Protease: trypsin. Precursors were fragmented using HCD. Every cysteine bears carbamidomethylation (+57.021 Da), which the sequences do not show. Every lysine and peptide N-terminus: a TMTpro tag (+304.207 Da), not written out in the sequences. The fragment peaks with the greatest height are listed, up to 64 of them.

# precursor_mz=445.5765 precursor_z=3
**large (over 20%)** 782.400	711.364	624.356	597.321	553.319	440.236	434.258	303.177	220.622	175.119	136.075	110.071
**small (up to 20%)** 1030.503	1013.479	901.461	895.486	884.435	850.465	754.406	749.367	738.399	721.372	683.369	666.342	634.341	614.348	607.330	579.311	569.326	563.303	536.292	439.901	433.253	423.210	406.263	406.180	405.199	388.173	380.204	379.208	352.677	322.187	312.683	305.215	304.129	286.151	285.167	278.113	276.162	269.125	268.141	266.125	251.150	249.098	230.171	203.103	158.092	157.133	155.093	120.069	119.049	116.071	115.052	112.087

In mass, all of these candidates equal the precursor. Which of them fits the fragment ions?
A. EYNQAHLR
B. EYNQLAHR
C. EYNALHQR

C, that is, EYNALHQR.

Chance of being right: 0.99
Fragment annotation: 175.12 [y1] | 303.18 [y2] | 440.24 [y3] | 220.62 [y3^2] | 553.32 [y4] | 624.36 [y5] | 312.68 [y5^2] | 738.40 [y6] | 901.46 [y7] | 434.26 [b1] | 597.32 [b2] | 711.36 [b3] | 782.40 [b4] | 895.49 [b5] | 158.09 [y1-NH3] | 285.17 [y2-H2O] | 286.15 [y2-NH3] | 423.21 [y3-NH3] | 536.29 [y4-NH3] | 607.33 [y5-NH3] | 721.37 [y6-NH3] | 884.44 [y7-NH3] | 579.31 [b2-H2O] | 406.26 [a1] | 569.33 [a2] | 683.37 [a3] | 754.41 [a4] | 439.90 [prec-NH3^3] | 251.15 [int. LH] | 266.13 [int. HQ] | 278.11 [int. YN] | 322.19 [int. ALH] | 379.21 [int. LHQ] | 110.07 [Imm-H] | 112.09 [Imm-R-NH3] | 136.08 [Imm-Y] | 305.22 [intact tag]